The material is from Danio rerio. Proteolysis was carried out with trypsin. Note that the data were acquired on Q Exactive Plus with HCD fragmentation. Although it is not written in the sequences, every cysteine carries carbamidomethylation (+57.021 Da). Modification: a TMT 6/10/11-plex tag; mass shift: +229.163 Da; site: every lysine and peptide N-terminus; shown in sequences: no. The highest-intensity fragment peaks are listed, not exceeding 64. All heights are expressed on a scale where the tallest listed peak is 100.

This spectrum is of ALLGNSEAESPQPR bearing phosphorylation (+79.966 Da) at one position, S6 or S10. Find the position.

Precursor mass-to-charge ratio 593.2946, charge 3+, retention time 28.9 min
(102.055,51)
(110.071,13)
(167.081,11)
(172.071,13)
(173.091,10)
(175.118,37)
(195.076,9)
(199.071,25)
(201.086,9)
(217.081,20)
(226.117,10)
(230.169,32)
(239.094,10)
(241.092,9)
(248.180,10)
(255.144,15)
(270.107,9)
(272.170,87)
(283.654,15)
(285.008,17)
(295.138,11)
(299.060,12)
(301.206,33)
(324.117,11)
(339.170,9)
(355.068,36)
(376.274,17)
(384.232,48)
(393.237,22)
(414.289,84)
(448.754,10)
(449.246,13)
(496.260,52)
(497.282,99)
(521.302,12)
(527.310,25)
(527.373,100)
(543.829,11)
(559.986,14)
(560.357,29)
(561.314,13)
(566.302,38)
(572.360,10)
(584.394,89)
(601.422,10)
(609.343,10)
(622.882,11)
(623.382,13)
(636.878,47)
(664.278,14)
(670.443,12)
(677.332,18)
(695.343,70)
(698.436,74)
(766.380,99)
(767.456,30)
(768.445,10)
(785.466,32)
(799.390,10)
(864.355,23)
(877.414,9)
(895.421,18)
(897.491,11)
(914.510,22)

The modification must be on S10, not on S6, to fit b6 at 785.466, y7 at 864.355 and b7 at 914.510. Position of the modification: S10. Written out: ALLGNSEAES(ph)PQPR.

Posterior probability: 99%
Fragment matches:
- imm(E), 102.055
- int. GN, 172.071
- int. EA-CO, 173.091
- y1, 175.118
- int. SE-H2O, 199.071
- int. EA, 201.086
- int. SE, 217.081
- int. PQ, 226.117
- tag ion, 230.169
- y2-NH3, 255.144
- y2, 272.170
- y5-H3PO4++, 283.654
- b1, 301.206
- b2, 414.289
- y4, 497.282
- b3, 527.373
- y5-H3PO4, 566.302
- b4, 584.394
- y5, 664.278
- a5, 670.443
- y6-H3PO4, 695.343
- b5, 698.436
- y7-H3PO4, 766.380
- b6-H2O, 767.456
- b6-NH3, 768.445
- b6, 785.466
- y7, 864.355
- y8-H3PO4, 895.421
- b7-NH3, 897.491
- b7, 914.510